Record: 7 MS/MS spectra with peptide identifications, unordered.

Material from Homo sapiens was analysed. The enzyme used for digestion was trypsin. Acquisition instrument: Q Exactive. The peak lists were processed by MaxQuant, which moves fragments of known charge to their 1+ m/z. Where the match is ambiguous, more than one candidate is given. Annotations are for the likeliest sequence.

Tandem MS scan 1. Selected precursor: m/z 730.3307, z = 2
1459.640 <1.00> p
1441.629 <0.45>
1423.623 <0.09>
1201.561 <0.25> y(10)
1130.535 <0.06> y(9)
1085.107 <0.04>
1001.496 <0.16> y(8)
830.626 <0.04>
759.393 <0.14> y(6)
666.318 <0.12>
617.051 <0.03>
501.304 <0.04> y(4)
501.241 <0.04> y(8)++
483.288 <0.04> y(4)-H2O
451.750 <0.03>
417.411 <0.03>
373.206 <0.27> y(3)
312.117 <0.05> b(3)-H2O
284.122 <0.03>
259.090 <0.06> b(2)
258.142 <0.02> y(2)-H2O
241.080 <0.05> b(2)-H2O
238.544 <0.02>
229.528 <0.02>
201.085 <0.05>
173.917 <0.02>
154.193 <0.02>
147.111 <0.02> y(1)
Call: EEAENQEEKPEK [0.99]
Mods: none
Elemental formula: C59H94N16O27
Calculated mass: 1458.6474 Da

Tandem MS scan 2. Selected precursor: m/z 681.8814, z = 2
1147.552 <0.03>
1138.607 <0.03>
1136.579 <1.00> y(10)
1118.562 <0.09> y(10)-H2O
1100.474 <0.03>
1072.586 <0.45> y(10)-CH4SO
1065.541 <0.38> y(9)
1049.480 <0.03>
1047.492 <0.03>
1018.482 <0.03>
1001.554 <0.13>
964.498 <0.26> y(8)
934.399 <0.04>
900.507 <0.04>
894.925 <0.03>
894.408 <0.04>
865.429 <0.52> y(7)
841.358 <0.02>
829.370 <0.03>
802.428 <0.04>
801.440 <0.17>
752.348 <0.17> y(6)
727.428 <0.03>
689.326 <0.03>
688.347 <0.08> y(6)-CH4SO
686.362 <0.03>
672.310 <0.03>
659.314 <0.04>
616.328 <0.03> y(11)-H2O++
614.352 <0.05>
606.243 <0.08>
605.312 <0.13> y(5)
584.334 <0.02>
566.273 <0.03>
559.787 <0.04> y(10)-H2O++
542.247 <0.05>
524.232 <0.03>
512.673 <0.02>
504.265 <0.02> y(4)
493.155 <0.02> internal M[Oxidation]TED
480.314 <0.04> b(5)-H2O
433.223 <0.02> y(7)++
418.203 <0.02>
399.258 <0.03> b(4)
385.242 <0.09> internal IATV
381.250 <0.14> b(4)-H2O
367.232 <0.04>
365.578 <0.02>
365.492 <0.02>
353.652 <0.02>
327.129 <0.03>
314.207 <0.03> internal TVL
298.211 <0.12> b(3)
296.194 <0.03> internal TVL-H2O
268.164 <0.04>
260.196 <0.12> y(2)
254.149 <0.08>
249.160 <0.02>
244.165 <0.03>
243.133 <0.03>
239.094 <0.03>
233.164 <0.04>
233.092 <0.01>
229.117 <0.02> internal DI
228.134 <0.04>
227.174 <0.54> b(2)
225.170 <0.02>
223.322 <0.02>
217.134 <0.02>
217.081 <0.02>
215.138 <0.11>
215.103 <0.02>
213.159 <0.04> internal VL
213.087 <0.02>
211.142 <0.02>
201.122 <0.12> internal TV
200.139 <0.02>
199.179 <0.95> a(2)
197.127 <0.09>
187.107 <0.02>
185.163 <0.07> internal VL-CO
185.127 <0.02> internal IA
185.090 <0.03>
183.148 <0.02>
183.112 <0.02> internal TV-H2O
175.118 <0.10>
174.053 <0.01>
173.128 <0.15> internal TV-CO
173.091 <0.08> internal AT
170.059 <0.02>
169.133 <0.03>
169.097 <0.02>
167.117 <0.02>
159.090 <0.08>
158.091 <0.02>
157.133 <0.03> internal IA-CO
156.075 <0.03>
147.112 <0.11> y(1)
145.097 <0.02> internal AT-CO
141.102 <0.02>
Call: IIATVLM[Oxidation]TEDIK [0.99]
Mods: oxidation on M7
Elemental formula: C60H107N13O20S
Calculated mass: 1361.7476 Da

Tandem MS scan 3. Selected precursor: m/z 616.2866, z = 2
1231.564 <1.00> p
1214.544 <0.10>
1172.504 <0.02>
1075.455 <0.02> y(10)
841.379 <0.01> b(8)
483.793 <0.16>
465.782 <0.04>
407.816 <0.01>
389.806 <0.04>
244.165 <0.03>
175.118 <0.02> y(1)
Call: RPEGASNESER [0.90]
Mods: none
Elemental formula: C47H78N18O21
Calculated mass: 1230.5589 Da

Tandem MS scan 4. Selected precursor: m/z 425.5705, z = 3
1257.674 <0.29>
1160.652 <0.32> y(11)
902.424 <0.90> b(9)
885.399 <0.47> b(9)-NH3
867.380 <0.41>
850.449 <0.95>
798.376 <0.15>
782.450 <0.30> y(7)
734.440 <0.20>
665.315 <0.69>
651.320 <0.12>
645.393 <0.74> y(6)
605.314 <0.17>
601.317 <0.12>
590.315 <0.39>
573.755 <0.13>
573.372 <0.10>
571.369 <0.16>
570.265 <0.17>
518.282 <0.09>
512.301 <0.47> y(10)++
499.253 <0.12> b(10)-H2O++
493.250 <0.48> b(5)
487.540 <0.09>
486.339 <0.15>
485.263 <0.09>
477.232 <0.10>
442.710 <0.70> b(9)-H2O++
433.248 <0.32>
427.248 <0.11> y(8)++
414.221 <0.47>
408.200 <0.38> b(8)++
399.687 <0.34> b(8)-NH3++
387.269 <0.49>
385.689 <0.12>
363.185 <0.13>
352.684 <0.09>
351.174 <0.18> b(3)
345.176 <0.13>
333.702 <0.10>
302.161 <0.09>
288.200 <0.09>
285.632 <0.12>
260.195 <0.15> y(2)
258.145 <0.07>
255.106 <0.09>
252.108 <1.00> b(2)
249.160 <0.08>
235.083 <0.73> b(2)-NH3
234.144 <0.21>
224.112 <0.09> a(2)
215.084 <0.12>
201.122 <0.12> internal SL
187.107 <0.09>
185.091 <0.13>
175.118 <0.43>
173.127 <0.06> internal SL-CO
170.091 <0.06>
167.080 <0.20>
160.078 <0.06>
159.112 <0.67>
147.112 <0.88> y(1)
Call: NHVAAHGQSLLK [0.99]
Mods: none
Elemental formula: C55H91N19O16
Calculated mass: 1273.6891 Da

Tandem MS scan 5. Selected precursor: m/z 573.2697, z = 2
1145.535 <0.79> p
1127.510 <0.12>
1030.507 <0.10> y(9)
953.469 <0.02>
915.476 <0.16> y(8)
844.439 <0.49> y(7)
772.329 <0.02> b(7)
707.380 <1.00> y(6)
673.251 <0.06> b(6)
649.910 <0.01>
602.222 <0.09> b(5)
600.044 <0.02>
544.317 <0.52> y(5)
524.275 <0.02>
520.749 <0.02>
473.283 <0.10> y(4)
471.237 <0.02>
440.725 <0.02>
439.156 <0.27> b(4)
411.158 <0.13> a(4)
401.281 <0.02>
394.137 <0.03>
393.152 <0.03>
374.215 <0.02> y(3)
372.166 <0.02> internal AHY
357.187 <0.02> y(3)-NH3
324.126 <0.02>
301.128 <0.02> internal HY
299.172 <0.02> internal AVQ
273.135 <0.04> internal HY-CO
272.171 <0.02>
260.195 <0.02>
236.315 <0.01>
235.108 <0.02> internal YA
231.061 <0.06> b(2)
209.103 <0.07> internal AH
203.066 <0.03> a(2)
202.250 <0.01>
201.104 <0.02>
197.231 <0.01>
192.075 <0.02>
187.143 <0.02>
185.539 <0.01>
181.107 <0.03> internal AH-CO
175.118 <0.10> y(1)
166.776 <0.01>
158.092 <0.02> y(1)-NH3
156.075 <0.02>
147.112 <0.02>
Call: DDAHYAVQAR [0.99]
Mods: none
Elemental formula: C48H72N16O17
Calculated mass: 1144.5261 Da

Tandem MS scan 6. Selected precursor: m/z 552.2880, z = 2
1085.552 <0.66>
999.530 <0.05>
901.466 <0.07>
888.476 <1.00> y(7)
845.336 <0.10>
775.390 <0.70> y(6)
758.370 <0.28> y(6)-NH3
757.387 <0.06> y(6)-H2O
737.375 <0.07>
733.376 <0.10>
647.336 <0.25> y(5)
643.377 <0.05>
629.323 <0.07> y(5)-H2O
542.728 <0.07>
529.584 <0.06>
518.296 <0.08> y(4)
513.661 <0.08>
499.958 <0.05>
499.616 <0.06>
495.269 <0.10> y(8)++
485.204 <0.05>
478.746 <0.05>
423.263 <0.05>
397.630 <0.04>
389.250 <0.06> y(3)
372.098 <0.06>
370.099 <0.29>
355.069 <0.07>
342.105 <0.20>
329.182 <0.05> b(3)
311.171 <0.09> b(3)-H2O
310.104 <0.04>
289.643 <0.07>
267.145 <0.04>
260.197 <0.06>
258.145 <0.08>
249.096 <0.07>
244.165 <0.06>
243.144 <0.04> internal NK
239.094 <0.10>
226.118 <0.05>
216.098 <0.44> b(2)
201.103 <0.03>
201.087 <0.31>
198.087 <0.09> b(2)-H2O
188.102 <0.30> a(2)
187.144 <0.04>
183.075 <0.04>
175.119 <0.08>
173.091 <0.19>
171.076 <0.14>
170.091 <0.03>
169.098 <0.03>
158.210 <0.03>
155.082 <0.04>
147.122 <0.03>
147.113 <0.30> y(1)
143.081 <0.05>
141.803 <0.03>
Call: NTLQEENKK [0.99]
Mods: none
Elemental formula: C45H78N14O18
Calculated mass: 1102.5619 Da

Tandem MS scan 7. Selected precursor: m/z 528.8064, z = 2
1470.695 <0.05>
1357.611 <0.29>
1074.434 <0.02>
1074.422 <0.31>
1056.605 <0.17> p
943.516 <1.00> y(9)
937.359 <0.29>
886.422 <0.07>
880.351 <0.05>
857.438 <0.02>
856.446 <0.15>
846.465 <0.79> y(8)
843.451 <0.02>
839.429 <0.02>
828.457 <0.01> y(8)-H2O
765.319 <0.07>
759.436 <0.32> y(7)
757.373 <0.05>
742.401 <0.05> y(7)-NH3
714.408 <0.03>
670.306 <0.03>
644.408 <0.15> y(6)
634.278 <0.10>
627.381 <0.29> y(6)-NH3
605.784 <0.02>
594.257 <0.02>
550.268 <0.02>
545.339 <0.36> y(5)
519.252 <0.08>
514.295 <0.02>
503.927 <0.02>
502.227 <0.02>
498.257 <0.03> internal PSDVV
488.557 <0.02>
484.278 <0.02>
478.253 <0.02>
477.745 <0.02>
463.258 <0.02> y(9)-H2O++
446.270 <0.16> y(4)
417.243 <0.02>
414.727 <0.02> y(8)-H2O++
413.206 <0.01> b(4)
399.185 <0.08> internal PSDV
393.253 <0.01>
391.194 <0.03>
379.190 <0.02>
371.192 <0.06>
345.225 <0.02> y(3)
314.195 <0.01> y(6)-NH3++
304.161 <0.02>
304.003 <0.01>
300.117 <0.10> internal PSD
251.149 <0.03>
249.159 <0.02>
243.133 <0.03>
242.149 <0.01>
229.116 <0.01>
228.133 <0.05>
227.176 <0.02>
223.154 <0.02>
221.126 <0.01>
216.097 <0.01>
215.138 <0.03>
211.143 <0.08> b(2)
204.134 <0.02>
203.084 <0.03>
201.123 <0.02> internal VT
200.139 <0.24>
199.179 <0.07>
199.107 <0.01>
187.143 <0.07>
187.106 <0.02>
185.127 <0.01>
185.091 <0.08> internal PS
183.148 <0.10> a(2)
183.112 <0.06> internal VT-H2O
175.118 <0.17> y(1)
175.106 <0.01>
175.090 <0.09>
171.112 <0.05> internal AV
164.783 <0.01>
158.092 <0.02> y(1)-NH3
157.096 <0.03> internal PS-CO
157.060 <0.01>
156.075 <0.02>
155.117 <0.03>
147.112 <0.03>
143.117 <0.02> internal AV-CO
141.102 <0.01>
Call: LPSDVVTAVR [0.99]
Mods: none
Elemental formula: C46H81N13O15
Calculated mass: 1055.5975 Da